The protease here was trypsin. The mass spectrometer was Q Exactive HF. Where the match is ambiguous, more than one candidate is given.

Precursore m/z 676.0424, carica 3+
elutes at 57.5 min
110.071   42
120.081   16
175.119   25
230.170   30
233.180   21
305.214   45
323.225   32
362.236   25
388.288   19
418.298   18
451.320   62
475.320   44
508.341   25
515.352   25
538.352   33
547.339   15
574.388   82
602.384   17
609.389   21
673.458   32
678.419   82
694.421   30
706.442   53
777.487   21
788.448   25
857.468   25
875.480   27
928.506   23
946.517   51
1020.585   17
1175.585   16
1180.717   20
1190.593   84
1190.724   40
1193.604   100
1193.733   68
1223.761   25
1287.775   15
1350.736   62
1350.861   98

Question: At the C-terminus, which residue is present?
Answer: It is lysine (K).

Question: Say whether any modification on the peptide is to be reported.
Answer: Yes. Modification(s): a TMTpro tag on the N-terminus, oxidation on M9 and a TMTpro tag on K14.

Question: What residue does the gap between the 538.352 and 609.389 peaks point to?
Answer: Peak-to-peak difference 71.037; matches alanine (A), residue mass 71.037.

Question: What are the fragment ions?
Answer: {"451.320": "y1", "538.352": "y2", "609.389": "y3", "706.442": "y4", "515.352": "b2", "602.384": "b3", "788.448": "b5", "875.480": "b6", "946.517": "b7", "857.468": "b6-H2O", "928.506": "b7-H2O", "574.388": "a3", "305.214": "cleaved tag"}

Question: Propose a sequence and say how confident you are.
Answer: [+304.2071]-PISADSAIM[+15.9949]NPASK[+304.2071] [very strong, 98%]